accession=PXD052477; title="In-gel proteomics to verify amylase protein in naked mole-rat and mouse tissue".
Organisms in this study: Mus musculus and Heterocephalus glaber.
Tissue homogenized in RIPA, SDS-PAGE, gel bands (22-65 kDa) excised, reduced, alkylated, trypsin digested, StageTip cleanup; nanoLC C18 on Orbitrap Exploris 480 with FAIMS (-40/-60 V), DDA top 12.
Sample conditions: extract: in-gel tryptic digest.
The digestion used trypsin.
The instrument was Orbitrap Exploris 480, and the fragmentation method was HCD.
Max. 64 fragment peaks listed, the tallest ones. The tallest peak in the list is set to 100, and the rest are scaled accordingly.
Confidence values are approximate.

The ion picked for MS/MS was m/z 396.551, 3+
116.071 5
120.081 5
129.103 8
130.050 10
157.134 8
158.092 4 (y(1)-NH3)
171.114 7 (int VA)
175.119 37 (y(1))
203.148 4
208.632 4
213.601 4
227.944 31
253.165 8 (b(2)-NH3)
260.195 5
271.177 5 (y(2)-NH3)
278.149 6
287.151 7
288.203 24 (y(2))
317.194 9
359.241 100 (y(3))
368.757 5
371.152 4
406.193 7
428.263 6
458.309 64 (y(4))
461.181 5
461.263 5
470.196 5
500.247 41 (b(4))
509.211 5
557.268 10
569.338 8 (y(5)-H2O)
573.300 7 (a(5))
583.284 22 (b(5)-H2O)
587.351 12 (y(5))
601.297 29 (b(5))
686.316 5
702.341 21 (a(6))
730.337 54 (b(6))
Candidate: LRDDTEVAIR - 0.99
Modified residues: none | Molecular formula: C49H86N16O18 | Intensity explained: 73% | Precursor neutral mass: 1186.631 Da | Residues whose order the peaks leave open: L1-D4